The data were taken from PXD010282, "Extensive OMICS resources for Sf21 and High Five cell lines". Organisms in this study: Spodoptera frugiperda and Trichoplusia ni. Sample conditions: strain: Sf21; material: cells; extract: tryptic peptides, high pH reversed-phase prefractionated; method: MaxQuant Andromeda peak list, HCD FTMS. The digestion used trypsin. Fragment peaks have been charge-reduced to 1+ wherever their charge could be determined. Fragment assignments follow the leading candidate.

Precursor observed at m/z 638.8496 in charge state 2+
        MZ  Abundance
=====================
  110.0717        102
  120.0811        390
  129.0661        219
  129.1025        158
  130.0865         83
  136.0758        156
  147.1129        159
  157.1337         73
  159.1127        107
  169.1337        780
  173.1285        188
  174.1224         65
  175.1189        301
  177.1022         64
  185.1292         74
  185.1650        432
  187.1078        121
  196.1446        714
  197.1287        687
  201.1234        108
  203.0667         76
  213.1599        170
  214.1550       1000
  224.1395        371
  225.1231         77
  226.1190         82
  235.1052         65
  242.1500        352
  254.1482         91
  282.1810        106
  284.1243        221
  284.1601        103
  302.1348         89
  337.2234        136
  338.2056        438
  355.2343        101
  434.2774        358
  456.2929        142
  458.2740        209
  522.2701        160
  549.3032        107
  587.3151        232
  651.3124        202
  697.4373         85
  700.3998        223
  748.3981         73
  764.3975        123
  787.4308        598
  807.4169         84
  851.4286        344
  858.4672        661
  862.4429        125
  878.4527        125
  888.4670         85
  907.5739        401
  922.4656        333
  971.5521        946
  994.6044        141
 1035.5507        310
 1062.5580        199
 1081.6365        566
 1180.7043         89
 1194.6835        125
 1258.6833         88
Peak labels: 175.1189 -> y1, 522.2701 -> y4, 651.3124 -> y5, 764.3975 -> y6, 851.4286 -> y7, 922.4656 -> y8, 1035.5507 -> y9, 242.1500 -> b2, 355.2343 -> b3, 458.2740 -> y4-CH4SO, 587.3151 -> y5-CH4SO, 700.3998 -> y6-CH4SO, 787.4308 -> y7-CH4SO, 858.4672 -> y8-CH4SO, 971.5521 -> y9-CH4SO, 224.1395 -> b2-H2O, 225.1231 -> b2-NH3, 337.2234 -> b3-H2O, 338.2056 -> b3-NH3, 214.1550 -> a2
Putative IDs:
1. QILASLESM[Oxidation]LR, probability 99%
Modified residues: oxidation on M9
Elemental formula: C54H97N15O18S
Calculated mass: 1275.6857 Da
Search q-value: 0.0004
Neutral mass: 1275.685 Da
Residues whose order the peaks leave open: Q1-I2, S8-L10